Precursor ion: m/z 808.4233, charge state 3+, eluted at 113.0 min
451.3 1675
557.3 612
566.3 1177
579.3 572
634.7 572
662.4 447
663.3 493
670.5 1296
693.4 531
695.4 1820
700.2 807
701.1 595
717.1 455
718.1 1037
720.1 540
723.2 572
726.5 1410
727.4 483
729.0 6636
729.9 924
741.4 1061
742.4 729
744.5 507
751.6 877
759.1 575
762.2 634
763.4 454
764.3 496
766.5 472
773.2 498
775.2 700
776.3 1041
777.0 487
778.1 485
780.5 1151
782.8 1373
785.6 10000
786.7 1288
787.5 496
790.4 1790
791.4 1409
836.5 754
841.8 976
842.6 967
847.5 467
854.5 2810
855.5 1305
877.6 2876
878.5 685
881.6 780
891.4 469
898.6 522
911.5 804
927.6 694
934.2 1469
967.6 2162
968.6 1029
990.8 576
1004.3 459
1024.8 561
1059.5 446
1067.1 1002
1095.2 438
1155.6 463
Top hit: SLQDIIAILGMDELSEEDK[TMTpro] (0.99)
Modified residues: a TMTpro tag on K19
Formula: C98[13C]7H176N22[15N]2O38S
Theoretical neutral mass: 2422.2474 Da
Precursor mass error: +0.3 ppm
Backbone bonds with an ion: 10 of 18
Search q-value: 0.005
From protein: ATP synthase F(1) complex subunit beta, mitochondrial (ATP5F1B, P06576)
Residues: 433-451
Taxon: Homo sapiens
Observed mass: 2422.248 Da
Explained peaks: 451.3 = y1, 557.3 = b5, 566.3 = y2, 670.5 = b6, 695.4 = y3, 700.2 = y9^2 or b13^2, 729.0 = y10^2, 741.4 = b7, 785.6 = y11^2, 836.5 = b8-H2O, 841.8 = y12^2, 854.5 = b8, 855.5 = b8 isotope, 877.6 = y13^2, 911.5 = y5, 934.2 = y14^2, 967.6 = b9, 968.6 = b9 isotope, 1155.6 = b11

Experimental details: The sample was sourced from Homo sapiens. Sample conditions: material: retina (macular punch inferior to fovea); mixed in multiplex: post-mortem interval 12 h and 18 h, 7 donors; fraction: high pH fraction 27% acetonitrile. Proteins were subjected to digestion with trypsin. Mass spectrometer: Orbitrap Eclipse. Fragmentation method: CID. Fragment tolerance: 0.5 m/z.